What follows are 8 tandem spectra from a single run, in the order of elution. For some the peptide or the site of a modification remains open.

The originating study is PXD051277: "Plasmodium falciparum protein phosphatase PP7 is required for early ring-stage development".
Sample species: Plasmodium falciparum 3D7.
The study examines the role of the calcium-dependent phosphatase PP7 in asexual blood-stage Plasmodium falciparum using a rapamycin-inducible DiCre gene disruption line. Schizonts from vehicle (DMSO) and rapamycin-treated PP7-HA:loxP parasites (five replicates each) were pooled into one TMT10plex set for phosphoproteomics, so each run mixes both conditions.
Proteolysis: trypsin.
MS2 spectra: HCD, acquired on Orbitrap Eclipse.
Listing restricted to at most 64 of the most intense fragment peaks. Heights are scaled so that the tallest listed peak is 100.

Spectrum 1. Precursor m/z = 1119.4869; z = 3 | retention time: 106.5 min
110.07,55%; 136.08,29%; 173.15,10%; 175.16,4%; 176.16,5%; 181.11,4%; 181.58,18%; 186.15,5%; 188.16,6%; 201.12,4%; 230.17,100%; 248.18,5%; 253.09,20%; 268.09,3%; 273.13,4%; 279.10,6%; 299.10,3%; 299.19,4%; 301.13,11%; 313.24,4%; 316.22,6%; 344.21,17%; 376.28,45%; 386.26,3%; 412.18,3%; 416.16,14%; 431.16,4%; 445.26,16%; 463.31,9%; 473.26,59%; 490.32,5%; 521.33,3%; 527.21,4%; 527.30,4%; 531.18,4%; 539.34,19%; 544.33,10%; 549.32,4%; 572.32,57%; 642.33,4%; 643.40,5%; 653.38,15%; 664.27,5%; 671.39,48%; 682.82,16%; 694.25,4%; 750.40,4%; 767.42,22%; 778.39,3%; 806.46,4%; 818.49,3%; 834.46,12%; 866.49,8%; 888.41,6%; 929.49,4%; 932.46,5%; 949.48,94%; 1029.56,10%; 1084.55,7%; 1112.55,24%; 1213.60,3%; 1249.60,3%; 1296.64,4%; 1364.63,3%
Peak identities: 376.28 y(1), 539.34 y(2), 653.38 y(3), 767.42 y(4), 866.49 y(5), 1029.56 y(6), 344.21 b(1), 473.26 b(2), 572.32 b(3), 671.39 b(4), 834.46 b(5), 949.48 b(6), 1112.55 b(7), 1249.60 b(8), 1364.63 b(9), 682.82 b(9)^2, 521.33 y(2)-H2O, 750.40 y(4)-NH3, 1213.60 y(8)-H3PO4, 932.46 b(6)-NH3, 888.41 b(13)-H3PO4^2, 316.22 a(1), 445.26 a(2), 544.33 a(3), 643.40 a(4), 806.46 a(5), 1084.55 a(7), 253.09 int(HD), 273.13 int(YH-CO), 279.10 int(YD), 301.13 int(YH), 416.16 int(DYH), 531.18 int(DYHD), 110.07 immonium H, 136.08 immonium Y, 230.17 whole tag
Putative peptide: [TMT6plex]-NEVVYDYHDIS[Phospho]NDATS[Phospho]DYVNNYK[TMT6plex]
Match probability: 80%
Also possible: [TMT6plex]-NEVVYDYHDIS[Phospho]NDAT[Phospho]SDYVNNYK[TMT6plex] (confidence 20%)
Same sequence; the site is what is uncertain.

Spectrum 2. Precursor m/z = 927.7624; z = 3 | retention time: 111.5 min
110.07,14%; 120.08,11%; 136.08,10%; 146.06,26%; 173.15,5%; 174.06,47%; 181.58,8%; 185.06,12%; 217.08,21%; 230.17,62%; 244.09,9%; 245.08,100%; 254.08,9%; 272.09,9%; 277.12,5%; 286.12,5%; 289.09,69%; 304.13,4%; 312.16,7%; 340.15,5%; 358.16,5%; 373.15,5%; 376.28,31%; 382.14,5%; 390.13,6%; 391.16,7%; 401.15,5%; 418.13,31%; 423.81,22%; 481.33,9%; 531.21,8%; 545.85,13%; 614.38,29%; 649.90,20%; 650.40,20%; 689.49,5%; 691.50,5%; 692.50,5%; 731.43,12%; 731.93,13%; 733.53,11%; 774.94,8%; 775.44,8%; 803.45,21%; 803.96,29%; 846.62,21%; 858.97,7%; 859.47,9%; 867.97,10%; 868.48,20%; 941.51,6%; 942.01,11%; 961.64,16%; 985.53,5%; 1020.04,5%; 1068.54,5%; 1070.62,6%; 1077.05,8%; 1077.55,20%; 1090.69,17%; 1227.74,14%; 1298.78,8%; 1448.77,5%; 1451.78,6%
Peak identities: 376.28 y(1), 733.53 y(2), 846.62 y(3), 423.81 y(3)^2, 961.64 y(4), 481.33 y(4)^2, 1090.69 y(5), 545.85 y(5)^2, 1227.74 y(6), 614.38 y(6)^2, 1298.78 y(7), 649.90 y(7)^2, 731.43 y(8)^2, 774.94 y(9)^2, 803.45 y(10)^2, 867.97 y(11)^2, 941.51 y(12)^2, 174.06 b(1), 289.09 b(2), 418.13 b(3), 531.21 b(4), 858.97 y(11)-H2O^2, 1077.05 y(15)-H3PO4^2, 146.06 a(1), 390.13 a(3), 217.08 int(DE-CO), 245.08 int(DE), 277.12 int(FE), 340.15 int(DEL-H2O), 358.16 int(DEL), 382.14 int(HED), 110.07 immonium H, 120.08 immonium F, 136.08 immonium Y, 230.17 whole tag, 650.40 y(7)^2 M+1, 731.93 y(8)^2 M+1, 775.44 y(9)^2 M+1, 803.96 y(10)^2 M+1, 859.47 y(11)-H2O^2 M+1, 868.48 y(11)^2 M+1, 942.01 y(12)^2 M+1, 1077.55 y(15)-H3PO4^2 M+1
Putative peptide: [Acetyl]-MDELDSS[Phospho]FEGSYAHEDLK[TMT6plex]K[TMT6plex]
Match probability: 60%
Also possible: [Acetyl]-MDELDS[Phospho]SFEGSYAHEDLK[TMT6plex]K[TMT6plex] (confidence 40%)
Same sequence; the site is what is uncertain.

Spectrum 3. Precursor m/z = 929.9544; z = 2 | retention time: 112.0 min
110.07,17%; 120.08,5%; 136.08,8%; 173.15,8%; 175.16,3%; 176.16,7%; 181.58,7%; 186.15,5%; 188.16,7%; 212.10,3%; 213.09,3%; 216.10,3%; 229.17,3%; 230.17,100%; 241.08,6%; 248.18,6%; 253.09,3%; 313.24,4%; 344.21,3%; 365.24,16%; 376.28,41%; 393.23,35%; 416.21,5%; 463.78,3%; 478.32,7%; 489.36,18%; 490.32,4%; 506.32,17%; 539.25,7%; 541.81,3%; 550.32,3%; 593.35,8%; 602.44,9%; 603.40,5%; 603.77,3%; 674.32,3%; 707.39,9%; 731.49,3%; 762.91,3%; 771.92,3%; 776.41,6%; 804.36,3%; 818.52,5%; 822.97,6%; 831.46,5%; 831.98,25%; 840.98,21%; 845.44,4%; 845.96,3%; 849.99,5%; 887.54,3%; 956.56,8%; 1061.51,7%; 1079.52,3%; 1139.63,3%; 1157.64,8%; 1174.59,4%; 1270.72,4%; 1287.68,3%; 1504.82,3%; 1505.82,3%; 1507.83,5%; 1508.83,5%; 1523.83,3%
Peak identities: 376.28 y(1), 489.36 y(2), 602.44 y(3), 731.49 y(4), 818.52 y(5), 393.23 b(1), 506.32 b(2), 593.35 b(3), 707.39 b(4), 887.54 y(6)-H3PO4, 776.41 b(5)-H3PO4, 365.24 a(1), 478.32 a(2), 136.08 immonium Y, 230.17 whole tag
Putative peptide: [TMT6plex]-YISNS[Phospho]S[Phospho]SEILK[TMT6plex]
Match probability: 95%
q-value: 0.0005

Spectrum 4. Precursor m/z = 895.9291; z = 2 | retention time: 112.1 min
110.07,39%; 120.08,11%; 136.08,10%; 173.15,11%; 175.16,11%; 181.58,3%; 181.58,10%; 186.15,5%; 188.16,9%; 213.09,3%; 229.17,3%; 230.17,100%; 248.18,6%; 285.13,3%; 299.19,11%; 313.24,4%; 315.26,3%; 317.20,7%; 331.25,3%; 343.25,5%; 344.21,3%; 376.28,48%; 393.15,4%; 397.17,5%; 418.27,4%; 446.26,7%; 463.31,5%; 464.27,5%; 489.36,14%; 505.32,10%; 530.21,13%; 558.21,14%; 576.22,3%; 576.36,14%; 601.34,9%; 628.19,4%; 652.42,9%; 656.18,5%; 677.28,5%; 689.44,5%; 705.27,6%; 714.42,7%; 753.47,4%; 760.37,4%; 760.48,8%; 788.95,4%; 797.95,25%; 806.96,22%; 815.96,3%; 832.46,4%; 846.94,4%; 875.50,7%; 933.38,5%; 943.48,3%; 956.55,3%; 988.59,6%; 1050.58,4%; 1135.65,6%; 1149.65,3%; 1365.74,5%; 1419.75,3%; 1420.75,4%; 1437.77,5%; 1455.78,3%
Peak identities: 376.28 y(1), 489.36 y(2), 652.42 y(3), 753.47 y(4), 397.17 b(1), 1050.58 y(7)-H3PO4, 1149.65 y(8)-H3PO4, 446.26 b(2)-H3PO4, 846.94 prec-H3PO4^2, 120.08 immonium F, 136.08 immonium Y, 230.17 whole tag
Putative peptide: [TMT6plex]-S[Phospho]FVS[Phospho]NNTYLK[TMT6plex]
Match probability: 95%
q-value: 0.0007

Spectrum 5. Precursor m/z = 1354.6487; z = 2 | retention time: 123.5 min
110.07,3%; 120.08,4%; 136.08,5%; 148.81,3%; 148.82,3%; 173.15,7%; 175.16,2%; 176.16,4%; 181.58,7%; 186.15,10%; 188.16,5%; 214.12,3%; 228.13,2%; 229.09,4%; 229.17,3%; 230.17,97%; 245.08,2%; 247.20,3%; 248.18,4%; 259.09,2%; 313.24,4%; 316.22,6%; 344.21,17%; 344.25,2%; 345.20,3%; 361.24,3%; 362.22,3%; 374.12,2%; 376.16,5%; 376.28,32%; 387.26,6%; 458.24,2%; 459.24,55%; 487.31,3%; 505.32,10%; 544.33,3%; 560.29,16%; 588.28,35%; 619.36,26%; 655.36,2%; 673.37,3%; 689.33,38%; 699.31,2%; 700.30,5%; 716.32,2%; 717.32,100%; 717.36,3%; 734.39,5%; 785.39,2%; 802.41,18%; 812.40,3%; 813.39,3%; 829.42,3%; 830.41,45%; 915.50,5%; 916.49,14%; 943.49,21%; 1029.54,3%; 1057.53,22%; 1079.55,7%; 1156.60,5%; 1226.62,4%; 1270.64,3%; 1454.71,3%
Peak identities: 376.28 y(1), 505.32 y(2), 619.36 y(3), 734.39 y(4), 344.21 b(1), 459.24 b(2), 588.28 b(3), 717.32 b(4), 830.41 b(5), 943.49 b(6), 1057.53 b(7), 1156.60 b(8), 1270.64 b(9), 487.31 y(2)-H2O, 717.36 y(4)-NH3, 916.49 y(6)-H3PO4, 1079.55 y(7)-H3PO4, 1226.62 y(8)-H3PO4, 1454.71 y(10)-H3PO4, 699.31 b(4)-H2O, 700.30 b(4)-NH3, 812.40 b(5)-H2O, 813.39 b(5)-NH3, 316.22 a(1), 560.29 a(3), 689.33 a(4), 802.41 a(5), 915.50 a(6), 1029.54 a(7), 214.12 int(NV), 228.13 int(IN), 229.09 int(NN), 245.08 int(DE), 259.09 int(EE), 374.12 int(DEE), 376.16 int(NNF), 120.08 immonium F, 136.08 immonium Y, 230.17 whole tag
Putative peptide: [TMT6plex]-NDEEIINVNNFYLS[Phospho]DNEK[TMT6plex]
Match probability: 99%

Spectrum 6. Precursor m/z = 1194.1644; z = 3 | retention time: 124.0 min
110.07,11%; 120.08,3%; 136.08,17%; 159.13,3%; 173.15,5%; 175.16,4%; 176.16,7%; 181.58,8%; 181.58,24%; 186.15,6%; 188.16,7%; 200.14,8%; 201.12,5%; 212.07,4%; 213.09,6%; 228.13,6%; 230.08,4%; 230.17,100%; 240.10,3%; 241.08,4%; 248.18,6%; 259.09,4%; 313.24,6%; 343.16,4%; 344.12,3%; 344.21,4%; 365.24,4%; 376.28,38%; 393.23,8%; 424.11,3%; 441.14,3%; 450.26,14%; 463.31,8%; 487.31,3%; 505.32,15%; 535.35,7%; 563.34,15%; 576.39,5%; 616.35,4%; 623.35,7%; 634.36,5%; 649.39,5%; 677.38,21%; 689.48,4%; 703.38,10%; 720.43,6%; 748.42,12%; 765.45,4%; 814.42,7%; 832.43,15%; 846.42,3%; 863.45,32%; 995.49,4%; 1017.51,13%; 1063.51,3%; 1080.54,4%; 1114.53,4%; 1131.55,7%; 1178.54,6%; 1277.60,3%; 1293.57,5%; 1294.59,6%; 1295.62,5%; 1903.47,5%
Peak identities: 376.28 y(1), 505.32 y(2), 634.36 y(3), 393.23 b(1), 450.26 b(2), 563.34 b(3), 677.38 b(4), 748.42 b(5), 863.45 b(6), 487.31 y(2)-H2O, 616.35 y(3)-H2O, 703.38 y(4)-H3PO4, 832.43 y(5)-H3PO4, 1017.51 y(7)-H3PO4, 1131.55 y(8)-H3PO4, 846.42 b(6)-NH3, 1063.51 b(8)-H3PO4, 1178.54 b(9)-H3PO4, 1293.57 b(10)-H3PO4, 365.24 a(1), 535.35 a(3), 649.39 a(4), 720.43 a(5), 200.14 int(LN-CO), 228.13 int(LN), 230.08 int(ND), 241.08 int(EE-H2O), 259.09 int(EE), 343.16 int(NDI), 344.12 int(NND), 136.08 immonium Y, 230.17 whole tag
Putative peptide: [TMT6plex]-YGLNADMS[Phospho]DDGGNNDINIYNGQES[Phospho]EEK[TMT6plex]
Match probability: 98%

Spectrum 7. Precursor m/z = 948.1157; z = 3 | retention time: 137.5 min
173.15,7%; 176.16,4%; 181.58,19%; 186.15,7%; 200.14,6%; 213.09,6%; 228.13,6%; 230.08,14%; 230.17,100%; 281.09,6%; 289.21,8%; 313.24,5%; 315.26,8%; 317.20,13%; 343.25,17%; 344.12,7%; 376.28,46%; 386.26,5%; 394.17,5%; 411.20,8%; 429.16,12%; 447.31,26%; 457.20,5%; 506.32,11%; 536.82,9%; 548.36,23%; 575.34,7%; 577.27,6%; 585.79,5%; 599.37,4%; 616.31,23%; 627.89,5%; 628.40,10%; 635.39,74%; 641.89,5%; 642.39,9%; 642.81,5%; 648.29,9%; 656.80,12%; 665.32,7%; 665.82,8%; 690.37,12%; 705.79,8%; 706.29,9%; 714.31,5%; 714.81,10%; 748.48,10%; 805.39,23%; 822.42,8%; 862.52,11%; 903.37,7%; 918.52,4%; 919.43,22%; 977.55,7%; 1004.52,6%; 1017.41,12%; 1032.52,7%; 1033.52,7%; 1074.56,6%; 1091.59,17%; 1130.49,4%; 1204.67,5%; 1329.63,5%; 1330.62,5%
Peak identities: 376.28 y(1), 447.31 y(2), 548.36 y(3), 635.39 y(4), 748.48 y(5), 862.52 y(6), 977.55 y(7), 1091.59 y(8), 1204.67 y(9), 343.25 b(1), 506.32 b(2), 903.37 b(5), 1017.41 b(6), 1130.49 b(7), 1074.56 y(8)-NH3, 575.34 b(3)-H3PO4, 690.37 b(4)-H3PO4, 805.39 b(5)-H3PO4, 919.43 b(6)-H3PO4, 1032.52 b(7)-H3PO4, 315.26 a(1), 200.14 int(NI-CO), 228.13 int(NI), 230.08 int(DN), 281.09 int(IS[Phospho]), 344.12 int(NDN), 457.20 int(INDN), 230.17 whole tag, 1033.52 b(7)-H3PO4 M+1
Putative peptide: [TMT6plex]-LYS[Phospho]DDNIS[Phospho]NNLINDNISTAK[TMT6plex]
Match probability: 99%
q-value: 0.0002

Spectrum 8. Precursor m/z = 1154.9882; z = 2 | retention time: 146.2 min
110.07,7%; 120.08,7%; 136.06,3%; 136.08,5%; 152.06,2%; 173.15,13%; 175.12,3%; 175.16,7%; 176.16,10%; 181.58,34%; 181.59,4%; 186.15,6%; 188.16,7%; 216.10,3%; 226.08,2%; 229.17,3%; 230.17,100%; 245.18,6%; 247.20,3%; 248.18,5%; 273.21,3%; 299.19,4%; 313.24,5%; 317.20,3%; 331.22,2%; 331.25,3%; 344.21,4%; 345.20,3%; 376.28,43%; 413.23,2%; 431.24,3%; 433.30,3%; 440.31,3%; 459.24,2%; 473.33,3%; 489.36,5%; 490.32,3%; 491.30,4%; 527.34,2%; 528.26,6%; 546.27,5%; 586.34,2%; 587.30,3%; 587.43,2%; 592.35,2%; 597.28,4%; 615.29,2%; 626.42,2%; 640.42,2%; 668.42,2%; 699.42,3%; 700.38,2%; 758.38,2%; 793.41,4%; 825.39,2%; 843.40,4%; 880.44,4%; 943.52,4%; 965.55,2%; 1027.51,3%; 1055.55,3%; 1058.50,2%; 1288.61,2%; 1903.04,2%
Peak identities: 376.28 y(1), 491.30 y(2), 793.41 y(5), 317.20 b(1), 431.24 b(2), 546.27 b(3), 413.23 b(2)-H2O, 528.26 b(3)-H2O, 615.29 b(4)-H3PO4, 843.40 b(6)-H3PO4, 120.08 immonium F, 230.17 whole tag
Putative peptide: [TMT6plex]-SNDS[Phospho]IDNFFS[Phospho]GNMDK[TMT6plex]
Match probability: 85%
Also possible: [TMT6plex]-S[Phospho]NDS[Phospho]IDNFFSGNMDK[TMT6plex] (confidence 10%)
Same sequence; the site is what is uncertain.